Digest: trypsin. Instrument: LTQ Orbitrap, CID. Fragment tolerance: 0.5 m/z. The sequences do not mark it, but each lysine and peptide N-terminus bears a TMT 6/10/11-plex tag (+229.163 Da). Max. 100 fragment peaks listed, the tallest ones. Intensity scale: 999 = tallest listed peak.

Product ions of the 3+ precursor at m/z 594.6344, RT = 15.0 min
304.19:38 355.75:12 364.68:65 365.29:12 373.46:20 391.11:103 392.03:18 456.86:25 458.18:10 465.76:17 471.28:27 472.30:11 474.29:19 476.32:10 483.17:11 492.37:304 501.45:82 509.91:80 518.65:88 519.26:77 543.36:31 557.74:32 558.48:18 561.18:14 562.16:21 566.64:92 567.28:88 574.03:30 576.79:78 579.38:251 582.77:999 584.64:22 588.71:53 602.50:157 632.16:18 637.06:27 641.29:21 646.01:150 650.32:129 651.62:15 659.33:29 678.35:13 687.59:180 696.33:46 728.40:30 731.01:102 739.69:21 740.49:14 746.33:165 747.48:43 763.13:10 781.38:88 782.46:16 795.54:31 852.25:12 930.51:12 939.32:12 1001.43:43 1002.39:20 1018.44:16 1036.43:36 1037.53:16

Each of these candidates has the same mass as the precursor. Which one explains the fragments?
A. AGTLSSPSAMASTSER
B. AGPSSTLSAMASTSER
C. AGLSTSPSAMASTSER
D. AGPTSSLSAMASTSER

C fits best.

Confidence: confident
Matched peaks: 492.37 -> y4; 579.38 -> y5; 687.59 -> b13-18^2+; 746.33 -> b6; 602.50 -> b11^2+; 646.01 -> b12^2+; 650.32 -> y6; 391.11 -> y3; 731.01 -> b14-18^2+; 566.64 -> b10^2+; 781.38 -> y7; 518.65 -> y10^2+; 501.45 -> b9^2+; 509.91 -> y10-18^2+; 588.71 -> p-18^3+; 696.33 -> b13^2+; 747.48 -> b6 13C; 1001.43 -> b9; 304.19 -> y2; 1036.43 -> y10; 795.54 -> b15-18^2+; 728.40 -> b6-18; 659.33 -> b5; 471.28 -> b3; 456.86 -> b8-18^2+; 641.29 -> b5-18; 1002.39 -> b9 13C; 392.03 -> y3 13C; 1037.53 -> y10 13C; 782.46 -> y7 13C; 472.30 -> b3 13C